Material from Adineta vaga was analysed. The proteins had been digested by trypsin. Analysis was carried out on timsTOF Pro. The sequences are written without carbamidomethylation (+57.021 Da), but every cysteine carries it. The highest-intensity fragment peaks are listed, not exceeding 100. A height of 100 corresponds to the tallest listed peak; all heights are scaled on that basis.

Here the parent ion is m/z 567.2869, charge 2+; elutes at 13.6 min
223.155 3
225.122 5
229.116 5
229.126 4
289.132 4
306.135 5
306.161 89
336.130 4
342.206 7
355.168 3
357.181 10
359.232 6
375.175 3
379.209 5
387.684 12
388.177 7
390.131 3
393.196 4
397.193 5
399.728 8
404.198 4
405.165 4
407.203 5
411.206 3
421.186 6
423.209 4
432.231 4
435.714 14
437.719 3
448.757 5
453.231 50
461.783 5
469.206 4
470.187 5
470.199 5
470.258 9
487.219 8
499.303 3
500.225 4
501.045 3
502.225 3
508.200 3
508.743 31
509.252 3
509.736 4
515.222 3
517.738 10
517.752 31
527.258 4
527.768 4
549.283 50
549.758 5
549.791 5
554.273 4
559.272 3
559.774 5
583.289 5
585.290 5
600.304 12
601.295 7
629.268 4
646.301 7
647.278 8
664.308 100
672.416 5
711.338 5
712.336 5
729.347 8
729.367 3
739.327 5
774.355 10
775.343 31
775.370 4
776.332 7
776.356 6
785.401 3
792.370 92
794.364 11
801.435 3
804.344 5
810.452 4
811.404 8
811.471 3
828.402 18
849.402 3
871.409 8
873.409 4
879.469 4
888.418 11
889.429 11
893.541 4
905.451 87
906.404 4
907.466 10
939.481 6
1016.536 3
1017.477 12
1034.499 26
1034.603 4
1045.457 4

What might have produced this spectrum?
VELQDKDMR - 99%

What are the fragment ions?
* 306.161 = y2
* 421.186 = y3
* 549.283 = y4
* 664.308 = y5
* 792.370 = y6
* 905.451 = y7
* 453.231 = y7(2+)
* 1034.499 = y8
* 517.752 = y8(2+)
* 229.116 = b2
* 342.206 = b3
* 470.258 = b4
* 585.290 = b5
* 828.402 = b7
* 289.132 = y2-17
* 646.301 = y5-18
* 647.278 = y5-17
* 774.355 = y6-18
* 775.343 = y6-17
* 387.684 = y6-18(2+)
* 388.177 = y6-17(2+)
* 888.418 = y7-17
* 1017.477 = y8-17
* 508.743 = y8-18(2+)
* 487.219 = internal-QDKD

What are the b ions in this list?
b2, b3, b4, b5 and b7.